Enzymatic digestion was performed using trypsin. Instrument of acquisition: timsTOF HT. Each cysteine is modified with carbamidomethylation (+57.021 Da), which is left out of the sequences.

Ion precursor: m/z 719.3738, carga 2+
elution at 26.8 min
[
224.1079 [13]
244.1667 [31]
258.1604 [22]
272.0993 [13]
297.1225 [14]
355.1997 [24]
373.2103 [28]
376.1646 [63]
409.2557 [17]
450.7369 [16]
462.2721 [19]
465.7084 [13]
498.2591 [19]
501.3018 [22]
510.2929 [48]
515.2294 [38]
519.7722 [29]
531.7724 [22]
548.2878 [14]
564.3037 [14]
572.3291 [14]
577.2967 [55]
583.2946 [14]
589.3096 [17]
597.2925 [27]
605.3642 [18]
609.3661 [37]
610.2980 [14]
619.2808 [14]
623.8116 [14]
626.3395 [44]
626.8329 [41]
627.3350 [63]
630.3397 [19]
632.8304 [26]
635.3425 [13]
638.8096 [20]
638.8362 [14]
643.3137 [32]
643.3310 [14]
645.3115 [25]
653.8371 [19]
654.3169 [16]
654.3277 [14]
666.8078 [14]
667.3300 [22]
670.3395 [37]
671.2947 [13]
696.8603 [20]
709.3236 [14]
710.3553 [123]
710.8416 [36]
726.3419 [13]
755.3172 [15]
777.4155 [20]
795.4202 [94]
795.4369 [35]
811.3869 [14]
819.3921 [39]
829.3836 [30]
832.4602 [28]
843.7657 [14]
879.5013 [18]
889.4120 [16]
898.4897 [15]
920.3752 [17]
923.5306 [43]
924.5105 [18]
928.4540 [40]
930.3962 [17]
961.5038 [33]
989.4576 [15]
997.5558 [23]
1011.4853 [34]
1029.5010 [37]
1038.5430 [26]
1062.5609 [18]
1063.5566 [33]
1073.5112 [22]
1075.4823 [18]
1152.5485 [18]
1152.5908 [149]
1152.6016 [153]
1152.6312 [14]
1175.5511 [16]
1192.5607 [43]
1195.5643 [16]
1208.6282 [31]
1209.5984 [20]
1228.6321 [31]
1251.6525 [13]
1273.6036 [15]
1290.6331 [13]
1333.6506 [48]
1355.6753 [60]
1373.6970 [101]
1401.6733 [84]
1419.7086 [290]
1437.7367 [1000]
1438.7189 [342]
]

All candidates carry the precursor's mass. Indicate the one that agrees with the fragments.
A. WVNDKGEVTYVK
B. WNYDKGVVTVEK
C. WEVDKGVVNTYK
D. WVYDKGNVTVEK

A

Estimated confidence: very strong
Matched peaks: 258.1604: a2+, 462.2721: y8++, 510.2929: y4+, 515.2294: b4+, 519.7722: y9++, 609.3661: y5+, 626.3395: y11++, 643.3137: b5+, 710.3553: p-H2O++, 777.4155: y7-H2O+, 795.4202: y7+, 811.3869: b7-H2O+, 829.3836: b7+, 923.5306: y8+, 928.4540: b8+, 1011.4853: b9-H2O+, 1029.5010: b9+, 1038.5430: y9+, 1152.5908: y10+, 1175.5511: b10-NH3+, 1192.5607: b10+, 1251.6525: y11+, 1273.6036: b11-H2O+, 1437.7367: p+